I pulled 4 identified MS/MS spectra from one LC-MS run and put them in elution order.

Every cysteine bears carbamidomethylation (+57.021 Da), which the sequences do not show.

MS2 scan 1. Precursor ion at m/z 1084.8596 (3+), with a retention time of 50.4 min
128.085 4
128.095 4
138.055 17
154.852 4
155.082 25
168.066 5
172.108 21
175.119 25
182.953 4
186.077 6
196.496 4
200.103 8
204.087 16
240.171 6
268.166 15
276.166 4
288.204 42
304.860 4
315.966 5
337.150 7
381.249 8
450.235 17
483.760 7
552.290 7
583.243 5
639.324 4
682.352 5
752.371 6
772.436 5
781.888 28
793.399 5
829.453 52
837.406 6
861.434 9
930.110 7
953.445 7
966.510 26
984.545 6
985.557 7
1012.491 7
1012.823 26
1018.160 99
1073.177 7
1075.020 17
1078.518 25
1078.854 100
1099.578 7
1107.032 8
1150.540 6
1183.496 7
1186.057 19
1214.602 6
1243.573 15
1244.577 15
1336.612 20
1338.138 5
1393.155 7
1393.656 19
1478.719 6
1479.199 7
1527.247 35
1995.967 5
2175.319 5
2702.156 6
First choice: QAPGLLWDASHQQEQPTSSSHHGGAGAVEIR isolated at M+1
How sure: 90%
Calculated mass: 3250.5504 Da; Explained intensity: 68%; Protein's organism: Homo sapiens; Measured neutral mass: 3251.557 Da (M+1 peak)
Labelled peaks: 1078.854 prec-NH3+++, 1018.160 y29+++, 829.453 y9+, 288.204 y2+, 781.888 y16++, 966.510 y10+, 175.119 y1+, 155.082 internal PG, 1078.518 prec-H2O+++, 172.108 a2+, 1336.612 y25++, 1393.656 y26++ iso1, 1186.057 y23++, 450.235 b5-NH3+, 268.166 internal PGL, 1243.573 y24++, 200.103 b2+, 1107.032 y21++, 381.249 internal PGLL, 483.760 y10++, 1393.155 y26++, 552.290 y11++, 337.150 b4-NH3+, 837.406 y17-NH3++, 1150.540 y22++, 772.436 y8+, 682.352 internal PGLLWD, 639.324 y13++

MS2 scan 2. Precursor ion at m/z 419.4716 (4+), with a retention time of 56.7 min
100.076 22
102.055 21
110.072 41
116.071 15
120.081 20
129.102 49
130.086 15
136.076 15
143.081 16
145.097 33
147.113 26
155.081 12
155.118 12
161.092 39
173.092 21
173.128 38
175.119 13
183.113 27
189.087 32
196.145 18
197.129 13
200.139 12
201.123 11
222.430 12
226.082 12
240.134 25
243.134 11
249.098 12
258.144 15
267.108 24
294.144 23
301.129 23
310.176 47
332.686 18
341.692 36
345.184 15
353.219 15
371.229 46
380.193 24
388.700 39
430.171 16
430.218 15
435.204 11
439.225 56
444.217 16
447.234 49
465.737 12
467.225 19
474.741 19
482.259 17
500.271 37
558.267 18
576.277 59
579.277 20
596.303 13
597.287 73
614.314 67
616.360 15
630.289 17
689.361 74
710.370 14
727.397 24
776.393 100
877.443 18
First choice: KELENLATSLEHYK
How sure: 99%
Calculated mass: 1673.8625 Da; Explained intensity: 81%; Protein's organism: Homo sapiens; Measured neutral mass: 1673.857 Da
Labelled peaks: 776.393 y6+, 689.361 y5+, 597.287 b5-NH3+, 614.314 b5+, 576.277 y4+, 439.225 y7++, 447.234 y3+, 129.102 y1-H2O+, 310.176 y2+, 371.229 b3+, 110.072 immonium H, 161.092 internal TS-CO, 388.700 y6++, 173.128 internal SL-CO, 500.271 b4+, 145.097 internal AT-CO, 189.087 internal TS, 183.113 internal SL-H2O, 147.113 y1+, 240.134 b2-H2O+, 380.193 internal LEH, 267.108 internal EH, 727.397 b6+, 301.129 internal HY, 102.055 immonium E, 173.092 internal AT, 467.225 internal SLEH, 474.741 y8++, 558.267 y4-H2O+, 877.443 y7+, 482.259 b4-H2O+, 430.171 internal EHY, 130.086 y1-NH3+, 345.184 y5++, 136.076 immonium Y, 353.219 b3-H2O+, 258.144 b2+, 430.218 y7-H2O++, 710.370 b6-NH3+, 596.303 b5-H2O+, 465.737 y8-H2O++, 155.081 internal AT-H2O, 249.098 internal EH-H2O, 243.134 internal EL, 201.123 internal SL

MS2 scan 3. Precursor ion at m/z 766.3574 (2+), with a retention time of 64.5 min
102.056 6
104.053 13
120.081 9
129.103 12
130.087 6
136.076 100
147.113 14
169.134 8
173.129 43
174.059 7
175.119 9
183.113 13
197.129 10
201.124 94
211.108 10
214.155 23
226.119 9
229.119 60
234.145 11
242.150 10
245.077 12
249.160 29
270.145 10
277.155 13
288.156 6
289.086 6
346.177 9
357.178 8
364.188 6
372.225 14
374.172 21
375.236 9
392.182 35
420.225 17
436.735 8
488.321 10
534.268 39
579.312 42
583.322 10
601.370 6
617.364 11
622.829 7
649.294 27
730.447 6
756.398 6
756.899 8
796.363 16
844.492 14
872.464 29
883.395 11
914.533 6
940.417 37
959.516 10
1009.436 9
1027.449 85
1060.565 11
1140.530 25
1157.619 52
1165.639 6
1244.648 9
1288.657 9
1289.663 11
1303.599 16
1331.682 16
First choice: EVYLSGSFN(+0.98)NWSK
How sure: 95%
Calculated mass: 1530.6991 Da; Explained intensity: 58%; Protein's organism: Homo sapiens; Measured neutral mass: 1530.700 Da
Labelled peaks: 136.076 immonium Y, 201.124 a2+, 1027.449 y9+, 229.119 b2+, 534.268 y4+, 940.417 y8+, 392.182 b3+, 249.160 internal YL-CO, 649.294 y5+, 1140.530 y10+, 374.172 b3-H2O+, 420.225 y3+, 796.363 y6+, 1303.599 y11+, 147.113 y1+, 277.155 internal YL, 129.103 y1-H2O+, 883.395 y7+, 234.145 y2+, 211.108 b2-H2O+, 1009.436 y9-H2O+, 120.081 immonium F, 102.056 a1+, 364.188 a3+, 130.087 y1-NH3+
Likely co-fragmented peptide: QIMENAEINNIIK (2+), giving 242.150 b2+, 601.370 y5+, 914.533 y8+, 1157.619 y10+, 1288.657 y11+

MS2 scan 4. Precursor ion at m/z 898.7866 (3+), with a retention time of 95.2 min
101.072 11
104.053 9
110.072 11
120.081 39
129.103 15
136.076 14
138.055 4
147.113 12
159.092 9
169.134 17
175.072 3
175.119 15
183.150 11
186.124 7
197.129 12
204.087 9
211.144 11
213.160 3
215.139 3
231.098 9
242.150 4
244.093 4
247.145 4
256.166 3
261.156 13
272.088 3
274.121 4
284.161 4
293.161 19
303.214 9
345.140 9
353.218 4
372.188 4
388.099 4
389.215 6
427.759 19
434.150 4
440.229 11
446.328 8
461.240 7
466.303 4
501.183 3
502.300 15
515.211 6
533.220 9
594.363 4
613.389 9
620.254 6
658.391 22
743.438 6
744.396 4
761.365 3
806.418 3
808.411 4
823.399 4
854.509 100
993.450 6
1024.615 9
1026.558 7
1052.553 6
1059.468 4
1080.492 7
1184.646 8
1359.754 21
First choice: N(+0.98)SSSGVSPLYSPVSFCGIPVGVLQNK
How sure: 99%
Calculated mass: 2693.3371 Da; Explained intensity: 65%; Protein's organism: Homo sapiens; Measured neutral mass: 2693.338 Da
Labelled peaks: 854.509 y8+, 120.081 immonium F, 658.391 y6+, 427.759 y8++, 169.134 internal PV-CO, 502.300 y4+, 129.103 y1-H2O+, 136.076 immonium Y, 261.156 y2+, 147.113 y1+, 197.129 internal PV, 211.144 internal PL, 183.150 internal PL-CO, 101.072 immonium Q, 1024.615 y10+, 533.220 b6+, 1184.646 y11+, 1080.492 b11+, 461.240 internal SPLY, 515.211 b6-H2O+, 620.254 b7+, 389.215 y3+, 993.450 b10+, 594.363 internal PVGVLQ, 434.150 b5+, 284.161 internal VSP, 242.150 internal LQ, 466.303 internal PVGVL, 353.218 internal PVGV, 372.188 y3-NH3+, 272.088 b3-H2O+, 213.160 internal VL, 256.166 internal VGV, 175.072 a2+

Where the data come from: The biological material was derived from Homo sapiens. Sample details: material: kidney tissue; method: LC-MS/MS, Q Exactive HF. The protease here was trypsin. Method used for fragmentation: HCD.